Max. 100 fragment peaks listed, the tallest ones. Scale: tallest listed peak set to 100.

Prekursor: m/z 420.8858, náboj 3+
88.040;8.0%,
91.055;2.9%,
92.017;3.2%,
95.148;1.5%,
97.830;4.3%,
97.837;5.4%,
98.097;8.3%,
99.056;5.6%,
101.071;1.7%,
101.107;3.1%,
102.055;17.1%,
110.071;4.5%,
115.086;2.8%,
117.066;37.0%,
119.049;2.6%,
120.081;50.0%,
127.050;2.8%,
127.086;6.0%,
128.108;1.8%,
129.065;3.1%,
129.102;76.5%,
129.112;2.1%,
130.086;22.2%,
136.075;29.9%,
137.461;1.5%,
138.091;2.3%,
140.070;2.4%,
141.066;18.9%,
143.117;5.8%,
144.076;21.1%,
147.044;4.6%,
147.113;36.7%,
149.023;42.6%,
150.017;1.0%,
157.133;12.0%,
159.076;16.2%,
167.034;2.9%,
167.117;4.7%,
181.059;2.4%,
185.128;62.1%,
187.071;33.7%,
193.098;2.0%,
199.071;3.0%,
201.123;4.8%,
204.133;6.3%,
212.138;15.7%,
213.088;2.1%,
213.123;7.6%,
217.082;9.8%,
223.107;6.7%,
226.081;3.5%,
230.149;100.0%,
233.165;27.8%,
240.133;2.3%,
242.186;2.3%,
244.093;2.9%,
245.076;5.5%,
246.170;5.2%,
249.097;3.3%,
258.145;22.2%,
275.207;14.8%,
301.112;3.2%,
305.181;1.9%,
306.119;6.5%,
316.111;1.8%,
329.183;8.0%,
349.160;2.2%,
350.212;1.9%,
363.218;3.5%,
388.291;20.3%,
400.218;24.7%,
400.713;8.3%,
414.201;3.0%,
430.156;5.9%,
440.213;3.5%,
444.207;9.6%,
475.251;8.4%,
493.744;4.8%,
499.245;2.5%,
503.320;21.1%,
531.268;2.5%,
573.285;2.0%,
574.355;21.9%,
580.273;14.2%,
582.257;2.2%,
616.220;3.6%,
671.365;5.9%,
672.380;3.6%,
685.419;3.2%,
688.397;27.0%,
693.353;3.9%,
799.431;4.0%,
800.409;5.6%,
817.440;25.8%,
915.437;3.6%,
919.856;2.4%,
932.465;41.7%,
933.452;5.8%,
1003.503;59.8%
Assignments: 147.11 [y1], 275.21 [y2], 388.29 [y3], 503.32 [y4], 574.36 [y5], 688.40 [y6], 817.44 [y7], 932.47 [y8], 1003.50 [y9], 258.15 [b2], 329.18 [b3], 444.21 [b4], 129.10 [y1-H2O], 130.09 [y1-NH3], 671.37 [y6-NH3], 799.43 [y7-H2O], 800.41 [y7-NH3], 400.22 [y7-H2O++], 400.71 [y7-NH3++], 915.44 [y8-NH3], 493.74 [y9-NH3++], 240.13 [b2-H2O], 117.07 [a1], 230.15 [a2], 157.13 [IA-CO internal], 159.08 [AD-CO internal], 185.13 [IA internal], 187.07 [AD internal], 217.08 [DE-CO internal], 226.08 [EN-H2O internal], 242.19 [LK internal], 244.09 [EN internal], 245.08 [DE internal], 301.11 [NAD internal], 430.16 [ADEN internal], 88.04 [imm(D)], 101.11 [imm(K)], 102.06 [imm(E)]
Hits:
1. (cam)-SIADENADLKK: moderate, 70%
Neutral mass: 1259.636 Da

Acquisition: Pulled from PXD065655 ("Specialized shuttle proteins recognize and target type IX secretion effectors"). Biological source: Flavobacterium johnsoniae. The study asks which PorP/SprF-like shuttle proteins recognize Type B C-terminal domains (CTDs) of type IX secretion substrates in Flavobacterium johnsoniae. Strains producing sfGFP fused to various CTDs, or periplasmic sfGFP as a control, were cross-linked and anti-GFP pull-downs were analysed by label-free quantitative proteomics, with three biological replicates each injected three times. Conditions of this sample: strain: CJ1827 (streptomycin-resistant derivative of ATCC 17061); material: cell lysate; medium: Casitone Yeast Extract (CYE); extract: anti-GFP co-immunoprecipitation after DSSO cross-linking. Protease: trypsin. Data were collected on Q Exactive Plus. Note that fragments of known charge are reported as if singly charged.